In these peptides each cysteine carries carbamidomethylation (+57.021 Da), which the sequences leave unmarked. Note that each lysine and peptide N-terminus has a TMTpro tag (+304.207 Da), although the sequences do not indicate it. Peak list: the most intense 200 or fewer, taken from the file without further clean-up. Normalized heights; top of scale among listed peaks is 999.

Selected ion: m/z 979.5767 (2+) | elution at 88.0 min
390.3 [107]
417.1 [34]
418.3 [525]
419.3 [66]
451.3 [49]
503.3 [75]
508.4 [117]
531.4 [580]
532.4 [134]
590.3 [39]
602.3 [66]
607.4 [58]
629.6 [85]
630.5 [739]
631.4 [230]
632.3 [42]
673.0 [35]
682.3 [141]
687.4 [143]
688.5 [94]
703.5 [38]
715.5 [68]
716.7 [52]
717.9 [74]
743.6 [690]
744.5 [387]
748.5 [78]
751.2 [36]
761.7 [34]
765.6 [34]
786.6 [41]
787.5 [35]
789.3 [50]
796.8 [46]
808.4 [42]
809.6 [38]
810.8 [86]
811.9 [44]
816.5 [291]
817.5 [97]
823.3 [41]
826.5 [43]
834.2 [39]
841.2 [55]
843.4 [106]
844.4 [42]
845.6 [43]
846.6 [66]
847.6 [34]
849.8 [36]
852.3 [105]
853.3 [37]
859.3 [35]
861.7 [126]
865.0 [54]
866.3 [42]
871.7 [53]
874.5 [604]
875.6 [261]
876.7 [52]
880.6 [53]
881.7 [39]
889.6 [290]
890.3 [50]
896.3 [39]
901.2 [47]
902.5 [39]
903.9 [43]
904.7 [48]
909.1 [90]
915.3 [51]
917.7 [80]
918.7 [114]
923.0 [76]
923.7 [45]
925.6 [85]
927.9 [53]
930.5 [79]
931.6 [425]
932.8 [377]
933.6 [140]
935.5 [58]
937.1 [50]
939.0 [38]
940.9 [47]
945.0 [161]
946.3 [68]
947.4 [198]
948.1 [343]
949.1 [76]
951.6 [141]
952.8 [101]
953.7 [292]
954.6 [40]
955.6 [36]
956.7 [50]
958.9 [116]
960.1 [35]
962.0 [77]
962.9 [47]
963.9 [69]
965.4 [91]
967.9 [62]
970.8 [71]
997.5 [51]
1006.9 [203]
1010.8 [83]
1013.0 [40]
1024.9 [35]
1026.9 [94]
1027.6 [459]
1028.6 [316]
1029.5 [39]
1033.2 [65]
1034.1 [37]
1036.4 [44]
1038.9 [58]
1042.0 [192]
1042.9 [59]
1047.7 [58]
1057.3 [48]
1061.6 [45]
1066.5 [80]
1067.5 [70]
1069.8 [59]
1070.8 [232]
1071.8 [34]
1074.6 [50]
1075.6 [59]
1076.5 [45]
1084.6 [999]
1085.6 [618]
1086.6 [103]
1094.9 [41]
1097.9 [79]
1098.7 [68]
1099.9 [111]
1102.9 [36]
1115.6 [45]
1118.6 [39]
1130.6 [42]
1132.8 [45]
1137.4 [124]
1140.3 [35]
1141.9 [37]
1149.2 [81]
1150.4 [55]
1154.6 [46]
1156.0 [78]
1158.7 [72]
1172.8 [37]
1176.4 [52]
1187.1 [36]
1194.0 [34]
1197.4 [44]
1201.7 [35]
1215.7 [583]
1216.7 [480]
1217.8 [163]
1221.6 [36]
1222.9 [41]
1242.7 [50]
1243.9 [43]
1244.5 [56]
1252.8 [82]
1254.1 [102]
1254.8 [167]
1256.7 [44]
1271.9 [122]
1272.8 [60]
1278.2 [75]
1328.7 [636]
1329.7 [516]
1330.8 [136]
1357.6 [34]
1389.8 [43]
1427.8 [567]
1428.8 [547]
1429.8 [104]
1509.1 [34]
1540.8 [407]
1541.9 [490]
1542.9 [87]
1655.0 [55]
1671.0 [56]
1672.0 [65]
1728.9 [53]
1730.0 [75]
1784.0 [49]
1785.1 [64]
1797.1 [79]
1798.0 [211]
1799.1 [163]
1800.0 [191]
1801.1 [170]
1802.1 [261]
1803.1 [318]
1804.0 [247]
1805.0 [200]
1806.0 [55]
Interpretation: LIVLMGPSGVGVNELR [almost certain, 99%]
Modifications: only the fixed ones
Share of listed intensity explained: 44%
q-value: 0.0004
Source protein: MAGUK p55 subfamily member 4 (MPP4, Q96JB8)
Precursor neutral mass: 1957.139 Da
Order taken from the database: G11-N13
Fragment ions: 1084.6 -> y11 | 630.5 -> b3 or y5 | 743.6 -> b4 | 1328.7 -> y13 | 1085.6 -> y11 M+1 | 874.5 -> b5 | 1215.7 -> y12 | 531.4 -> b2 | 1427.8 -> y14 or b12 | 418.3 -> b1 | 1329.7 -> y13 M+1 | 1541.9 -> b13 | 1216.7 -> y12 M+1 | 1027.6 -> y10 | 931.6 -> b6 | 1540.8 -> y15 | 744.5 -> b4 M+1 | 875.6 -> b5 M+1 | 687.4 -> y6 | 532.4 -> b2 M+1 | 1271.9 -> b10 | 390.3 -> a1 | 843.4 -> y8 | 1542.9 -> b13 M+1 | 930.5 -> y9 | 419.3 -> b1 M+1 | 846.6 -> a5 | 1672.0 -> b14 M+1 | 1785.1 -> b15 M+1 | 1272.8 -> b10 M+1 | 1671.0 -> b14 | 1784.0 -> b15 | 1115.6 -> b8 | 826.5 -> y8-NH3 | 844.4 -> y8 M+1 | 786.6 -> y7 | 1172.8 -> b9

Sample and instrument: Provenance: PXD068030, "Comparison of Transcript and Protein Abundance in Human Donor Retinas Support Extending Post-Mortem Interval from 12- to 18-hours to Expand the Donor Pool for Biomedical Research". Organism(s): Homo sapiens. Recorded for this sample: material: retina (macular punch inferior to fovea); mixed in multiplex: post-mortem interval 12 h and 18 h, 7 donors; fraction: high pH fraction 34% acetonitrile. Protease for the digest: trypsin. Instrument = Orbitrap Eclipse; fragmentation = CID. Low-resolution MS/MS; allow 0.5 m/z on fragment masses.